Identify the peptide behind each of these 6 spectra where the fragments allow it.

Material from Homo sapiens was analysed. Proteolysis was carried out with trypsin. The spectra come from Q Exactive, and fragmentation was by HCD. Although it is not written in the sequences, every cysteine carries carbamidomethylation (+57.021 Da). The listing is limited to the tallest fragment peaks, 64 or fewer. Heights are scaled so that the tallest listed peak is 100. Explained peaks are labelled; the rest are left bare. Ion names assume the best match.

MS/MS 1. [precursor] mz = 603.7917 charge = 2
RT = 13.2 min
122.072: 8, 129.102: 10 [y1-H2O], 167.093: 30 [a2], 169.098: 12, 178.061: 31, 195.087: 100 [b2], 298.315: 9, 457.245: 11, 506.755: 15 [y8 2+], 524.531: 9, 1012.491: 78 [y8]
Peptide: HGFDLLTEM(+15.99)K
Posterior probability: 0.55
Other candidates: GHFDLLTEM(+15.99)K [0.05]
These differ by one swap of neighbours.
Precursor neutral mass: 1205.569 Da

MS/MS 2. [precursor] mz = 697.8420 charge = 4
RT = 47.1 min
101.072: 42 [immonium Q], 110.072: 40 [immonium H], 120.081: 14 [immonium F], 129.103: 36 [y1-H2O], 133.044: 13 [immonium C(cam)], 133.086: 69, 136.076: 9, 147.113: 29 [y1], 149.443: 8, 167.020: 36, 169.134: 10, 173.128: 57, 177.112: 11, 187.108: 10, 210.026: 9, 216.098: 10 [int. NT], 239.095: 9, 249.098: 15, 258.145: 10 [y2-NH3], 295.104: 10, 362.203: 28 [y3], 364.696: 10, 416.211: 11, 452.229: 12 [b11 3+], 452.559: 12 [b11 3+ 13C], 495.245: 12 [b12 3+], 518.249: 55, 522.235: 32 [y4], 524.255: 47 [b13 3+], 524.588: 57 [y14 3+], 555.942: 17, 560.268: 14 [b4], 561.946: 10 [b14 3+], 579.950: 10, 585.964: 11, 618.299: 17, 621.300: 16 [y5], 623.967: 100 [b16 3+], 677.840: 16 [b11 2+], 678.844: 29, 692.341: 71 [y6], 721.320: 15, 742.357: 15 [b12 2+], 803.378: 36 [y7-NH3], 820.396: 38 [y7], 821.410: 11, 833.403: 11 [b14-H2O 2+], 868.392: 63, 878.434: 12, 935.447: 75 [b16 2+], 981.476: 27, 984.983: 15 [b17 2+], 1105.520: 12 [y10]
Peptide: DRCKPVNTFVHESLADVQAVCSQK
Posterior probability: 0.99
Other candidates: none
Modifications: only the fixed ones
Calculated monoisotopic mass: 2787.3432 Da
Error: -1.6 ppm
Intensity explained: 60%
Precursor neutral mass: 2787.339 Da

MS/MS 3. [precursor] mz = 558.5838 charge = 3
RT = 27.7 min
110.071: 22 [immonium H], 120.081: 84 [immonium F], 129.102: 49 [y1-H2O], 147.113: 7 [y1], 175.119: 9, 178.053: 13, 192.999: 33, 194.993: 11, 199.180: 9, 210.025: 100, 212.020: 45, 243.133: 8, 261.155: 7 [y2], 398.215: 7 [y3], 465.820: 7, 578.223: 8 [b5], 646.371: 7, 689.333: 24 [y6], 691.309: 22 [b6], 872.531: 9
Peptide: KSDCSLFM(+15.99)FGSHNK
Posterior probability: 0.90
Other candidates: none
Modifications: oxidation on M8
Calculated monoisotopic mass: 1672.7338 Da
Error: -2.5 ppm
Intensity explained: 48%
Precursor neutral mass: 1672.730 Da

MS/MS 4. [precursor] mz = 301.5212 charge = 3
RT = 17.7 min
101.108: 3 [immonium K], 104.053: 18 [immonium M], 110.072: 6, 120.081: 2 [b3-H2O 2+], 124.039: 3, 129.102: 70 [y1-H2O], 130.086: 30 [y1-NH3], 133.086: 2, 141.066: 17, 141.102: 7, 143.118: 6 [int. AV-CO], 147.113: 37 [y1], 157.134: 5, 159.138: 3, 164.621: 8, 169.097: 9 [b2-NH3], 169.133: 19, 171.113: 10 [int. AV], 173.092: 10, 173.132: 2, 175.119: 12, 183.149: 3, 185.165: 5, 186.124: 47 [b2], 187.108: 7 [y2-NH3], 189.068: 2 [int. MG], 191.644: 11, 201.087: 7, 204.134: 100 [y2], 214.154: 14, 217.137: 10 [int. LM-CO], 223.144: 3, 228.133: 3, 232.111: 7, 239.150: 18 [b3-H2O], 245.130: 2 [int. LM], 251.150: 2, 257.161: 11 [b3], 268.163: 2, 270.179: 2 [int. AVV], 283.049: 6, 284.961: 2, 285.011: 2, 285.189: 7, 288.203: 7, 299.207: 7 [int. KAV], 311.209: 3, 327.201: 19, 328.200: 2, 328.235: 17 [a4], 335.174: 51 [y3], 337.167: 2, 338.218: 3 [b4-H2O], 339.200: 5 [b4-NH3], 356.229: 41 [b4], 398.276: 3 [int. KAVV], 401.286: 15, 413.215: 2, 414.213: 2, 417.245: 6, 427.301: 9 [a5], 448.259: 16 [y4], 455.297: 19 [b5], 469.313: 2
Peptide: GKAVVLMGK
Posterior probability: 0.99
Other candidates: none
Modifications: none
Calculated monoisotopic mass: 901.5419 Da
Error: -0.2 ppm
Intensity explained: 71%
Precursor neutral mass: 901.542 Da

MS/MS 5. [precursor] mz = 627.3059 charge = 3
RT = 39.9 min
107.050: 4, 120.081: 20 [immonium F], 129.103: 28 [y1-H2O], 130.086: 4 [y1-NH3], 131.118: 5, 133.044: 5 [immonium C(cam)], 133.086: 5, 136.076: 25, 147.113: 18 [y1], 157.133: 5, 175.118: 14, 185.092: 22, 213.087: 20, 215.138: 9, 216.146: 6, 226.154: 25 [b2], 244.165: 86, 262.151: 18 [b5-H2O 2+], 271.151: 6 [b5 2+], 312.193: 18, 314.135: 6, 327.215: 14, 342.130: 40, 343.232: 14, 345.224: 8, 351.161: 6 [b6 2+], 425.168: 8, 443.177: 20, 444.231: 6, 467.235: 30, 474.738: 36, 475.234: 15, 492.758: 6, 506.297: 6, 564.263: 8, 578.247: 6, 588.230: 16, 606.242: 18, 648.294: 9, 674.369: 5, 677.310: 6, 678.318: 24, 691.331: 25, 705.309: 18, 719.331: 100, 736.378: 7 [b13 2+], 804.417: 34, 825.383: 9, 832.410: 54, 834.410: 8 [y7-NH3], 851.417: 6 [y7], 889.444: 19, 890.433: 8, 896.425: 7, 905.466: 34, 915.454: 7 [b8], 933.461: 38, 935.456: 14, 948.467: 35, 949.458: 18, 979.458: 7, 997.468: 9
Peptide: KPSDLCTINAKENDFK
Posterior probability: 0.90
Other candidates: none
Modifications: only the fixed ones
Calculated monoisotopic mass: 1878.9146 Da
Error: -9.9 ppm
Intensity explained: 14%
Precursor neutral mass: 1878.896 Da

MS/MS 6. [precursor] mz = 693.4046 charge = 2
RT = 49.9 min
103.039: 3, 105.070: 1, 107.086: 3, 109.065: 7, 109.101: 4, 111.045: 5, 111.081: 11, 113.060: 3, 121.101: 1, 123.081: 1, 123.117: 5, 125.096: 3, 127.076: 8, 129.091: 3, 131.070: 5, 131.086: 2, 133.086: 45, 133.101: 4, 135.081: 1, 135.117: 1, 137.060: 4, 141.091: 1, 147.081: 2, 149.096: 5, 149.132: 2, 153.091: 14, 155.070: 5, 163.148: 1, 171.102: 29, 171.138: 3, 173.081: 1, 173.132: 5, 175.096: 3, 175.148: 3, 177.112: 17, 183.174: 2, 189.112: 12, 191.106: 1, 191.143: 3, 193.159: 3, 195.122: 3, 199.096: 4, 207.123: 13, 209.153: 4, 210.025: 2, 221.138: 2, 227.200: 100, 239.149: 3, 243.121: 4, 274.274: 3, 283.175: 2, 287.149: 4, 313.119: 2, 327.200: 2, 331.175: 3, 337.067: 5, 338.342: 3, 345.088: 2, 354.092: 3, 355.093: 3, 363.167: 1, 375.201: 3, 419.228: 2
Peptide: not identified
Precursor neutral mass: 1384.795 Da